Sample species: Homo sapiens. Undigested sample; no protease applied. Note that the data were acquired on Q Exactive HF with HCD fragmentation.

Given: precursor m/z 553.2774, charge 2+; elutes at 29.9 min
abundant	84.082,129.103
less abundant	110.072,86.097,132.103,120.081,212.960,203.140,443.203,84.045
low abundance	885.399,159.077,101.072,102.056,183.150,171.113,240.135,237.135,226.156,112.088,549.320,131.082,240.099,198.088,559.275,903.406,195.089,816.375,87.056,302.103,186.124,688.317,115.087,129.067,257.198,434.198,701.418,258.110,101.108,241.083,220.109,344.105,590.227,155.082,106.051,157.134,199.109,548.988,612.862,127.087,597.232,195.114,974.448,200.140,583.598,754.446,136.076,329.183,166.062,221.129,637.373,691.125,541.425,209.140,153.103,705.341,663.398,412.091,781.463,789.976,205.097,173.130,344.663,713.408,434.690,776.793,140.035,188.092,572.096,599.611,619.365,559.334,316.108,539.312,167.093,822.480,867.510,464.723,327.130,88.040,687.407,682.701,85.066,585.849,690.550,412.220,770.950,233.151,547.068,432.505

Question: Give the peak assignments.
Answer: 132.103 -> y1, 203.140 -> y2, 329.183 -> b3, 559.275 -> b5, 688.317 -> b6, 344.663 -> b6^2, 816.375 -> b7, 903.406 -> b8, 974.448 -> b9, 240.135 -> b2-H2O, 412.220 -> b4-H2O, 885.399 -> b8-H2O, 443.203 -> b8-H2O^2, 101.108 -> a1, 84.045 -> imm(E-H2O), 84.082 -> imm(K-NH3), 86.097 -> imm(L/I), 101.072 -> imm(Q), 102.056 -> imm(E)

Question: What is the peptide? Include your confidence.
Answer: KEATEEQSAL [firm]

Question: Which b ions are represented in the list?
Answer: b3, b5, b6, b7, b8 and b9.

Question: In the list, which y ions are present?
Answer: y1 and y2.